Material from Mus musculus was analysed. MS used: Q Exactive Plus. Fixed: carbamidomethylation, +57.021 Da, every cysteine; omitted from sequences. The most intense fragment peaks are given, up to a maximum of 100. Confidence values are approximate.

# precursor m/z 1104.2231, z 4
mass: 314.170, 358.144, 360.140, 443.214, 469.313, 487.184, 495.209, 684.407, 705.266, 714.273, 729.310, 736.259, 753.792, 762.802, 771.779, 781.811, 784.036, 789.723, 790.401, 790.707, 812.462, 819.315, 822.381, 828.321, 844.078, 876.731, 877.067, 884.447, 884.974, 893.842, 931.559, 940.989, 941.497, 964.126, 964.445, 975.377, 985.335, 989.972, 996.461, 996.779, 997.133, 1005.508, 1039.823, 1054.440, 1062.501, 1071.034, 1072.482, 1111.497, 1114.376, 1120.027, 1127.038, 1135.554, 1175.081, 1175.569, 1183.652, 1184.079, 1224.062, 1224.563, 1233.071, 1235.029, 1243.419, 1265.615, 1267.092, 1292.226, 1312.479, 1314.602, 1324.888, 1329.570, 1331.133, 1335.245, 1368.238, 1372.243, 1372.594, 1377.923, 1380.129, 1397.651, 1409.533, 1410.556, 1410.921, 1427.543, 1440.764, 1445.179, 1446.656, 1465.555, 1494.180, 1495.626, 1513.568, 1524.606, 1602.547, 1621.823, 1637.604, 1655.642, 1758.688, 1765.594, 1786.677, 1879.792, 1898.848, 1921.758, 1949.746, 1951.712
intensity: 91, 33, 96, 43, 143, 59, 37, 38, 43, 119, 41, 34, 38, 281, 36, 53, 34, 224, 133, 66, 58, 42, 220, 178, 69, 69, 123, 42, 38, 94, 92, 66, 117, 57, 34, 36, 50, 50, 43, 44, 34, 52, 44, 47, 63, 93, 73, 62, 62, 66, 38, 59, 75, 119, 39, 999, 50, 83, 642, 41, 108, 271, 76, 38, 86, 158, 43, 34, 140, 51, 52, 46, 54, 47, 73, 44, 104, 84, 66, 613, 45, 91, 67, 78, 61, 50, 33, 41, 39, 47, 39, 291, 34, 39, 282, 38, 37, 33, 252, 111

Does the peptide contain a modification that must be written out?
Yes. What should be reported: phosphorylation on S23.

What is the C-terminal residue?
That is lysine (K).

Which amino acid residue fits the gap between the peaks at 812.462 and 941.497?
That is a gap of 129.035, so it matches glutamate (E) (residue mass 129.043).

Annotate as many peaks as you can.
1184.079,y20-H3PO4++
1233.071,y20++
1427.543,b12+
1655.642,b14+
1786.677,b15+
762.802,b13++
1265.615,y21-H3PO4++
1949.746,b16+
822.381,y20+++
828.321,b14++
1314.602,y21++
469.313,y4+
1331.133,y22-H3PO4++
877.067,y21+++ 13C
714.273,b12++
941.497,y8+
1409.533,b12-H2O+
360.140,int EET
893.842,b15++
1071.034,y18-H3PO4++
314.170,b3+
1445.179,y24-H3PO4++
1410.556,y34+++
1224.563,y20-NH3++
1380.129,y22++
876.731,y21+++
1120.027,y18++
940.989,y16-H3PO4++
1111.497,y18-NH3++
1494.180,y24++
1135.554,y19-H3PO4++
487.184,int PEME
812.462,y7+
1005.508,y17-H3PO4++
989.972,y16++
1224.062,y20-H2O++
1054.440,b9+
1440.764,y12+
996.779,y24+++ 13C
705.266,b12-H2O++
443.214,b4+
996.461,y24+++
819.315,b14-H2O++
884.447,y15-H3PO4++
729.310,int PEMELE
1524.606,b13+
1637.604,b14-H2O+
1183.652,y10+
753.792,b13-H2O++
684.407,y6+
975.377,b16++
1758.688,a15+
358.144,int PEM
1921.758,a16+

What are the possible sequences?
ALEETEEDHEEDPMMYPEMELES(+79.97)EKENKEQSQPKPK - very strong

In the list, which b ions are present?
b3, b4, b9, b12, b13, b14, b15 and b16.

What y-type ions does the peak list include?
y4, y6, y7, y8, y10, y12, y16, y18, y20, y21, y22, y24 and y34.

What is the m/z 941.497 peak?
Peak at m/z 941.497, assigned y8+: the last 8 residues (EQSQPKPK), charge 1+.

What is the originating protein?
Gap junction gamma-1 protein (Gjc1, P28229), residues 126 to 161.